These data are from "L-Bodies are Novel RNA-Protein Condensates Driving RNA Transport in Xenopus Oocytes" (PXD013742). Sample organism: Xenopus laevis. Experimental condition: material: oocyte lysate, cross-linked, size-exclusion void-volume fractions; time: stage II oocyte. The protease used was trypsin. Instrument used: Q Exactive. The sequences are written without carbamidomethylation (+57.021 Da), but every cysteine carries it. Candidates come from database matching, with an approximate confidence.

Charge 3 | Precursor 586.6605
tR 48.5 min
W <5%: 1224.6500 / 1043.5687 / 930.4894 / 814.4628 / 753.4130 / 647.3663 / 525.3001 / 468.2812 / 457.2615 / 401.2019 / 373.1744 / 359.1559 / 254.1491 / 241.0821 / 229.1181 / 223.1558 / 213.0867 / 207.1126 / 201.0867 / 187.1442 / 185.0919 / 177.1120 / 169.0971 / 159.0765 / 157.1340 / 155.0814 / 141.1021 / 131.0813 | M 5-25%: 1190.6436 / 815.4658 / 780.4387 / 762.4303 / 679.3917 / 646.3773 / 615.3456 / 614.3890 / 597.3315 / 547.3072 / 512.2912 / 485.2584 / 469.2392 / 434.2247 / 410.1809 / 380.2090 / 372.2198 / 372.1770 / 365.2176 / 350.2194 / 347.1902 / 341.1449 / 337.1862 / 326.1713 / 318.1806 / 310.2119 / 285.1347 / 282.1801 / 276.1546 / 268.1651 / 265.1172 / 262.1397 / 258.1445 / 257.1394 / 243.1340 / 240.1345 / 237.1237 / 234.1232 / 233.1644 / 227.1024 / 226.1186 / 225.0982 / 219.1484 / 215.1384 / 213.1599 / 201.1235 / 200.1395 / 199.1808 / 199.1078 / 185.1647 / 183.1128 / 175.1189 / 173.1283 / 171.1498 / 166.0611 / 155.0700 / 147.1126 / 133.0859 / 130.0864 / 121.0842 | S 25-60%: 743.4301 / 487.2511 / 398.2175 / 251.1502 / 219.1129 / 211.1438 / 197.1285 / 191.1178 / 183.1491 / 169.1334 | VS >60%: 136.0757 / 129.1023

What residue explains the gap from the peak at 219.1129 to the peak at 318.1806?
The difference is 99.0677, which corresponds to valine (V), residue mass 99.0684.

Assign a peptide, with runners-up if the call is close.
AFVLHFIDSLKPQDK - 99%

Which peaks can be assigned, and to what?
147.1126 → y1
262.1397 → y2
487.2511 → y4
615.3456 → y5
815.4658 → y7
930.4894 → y8
1043.5687 → y9
1190.6436 → y10
219.1129 → b2
318.1806 → b3
129.1023 → y1-H2O
130.0864 → y1-NH3
373.1744 → y3-NH3
469.2392 → y4-H2O
597.3315 → y5-H2O
191.1178 → a2
Likely also present: IHFPLATYAPVISAEK (3+, m/z 586.33): b2 251.1502, y2 276.1546, y3 347.1902, b3 398.2175, y4 434.2247, y5 547.3072, y6 646.3773, b6 679.3917, y7 743.4301, b7 780.4387, y8 814.4628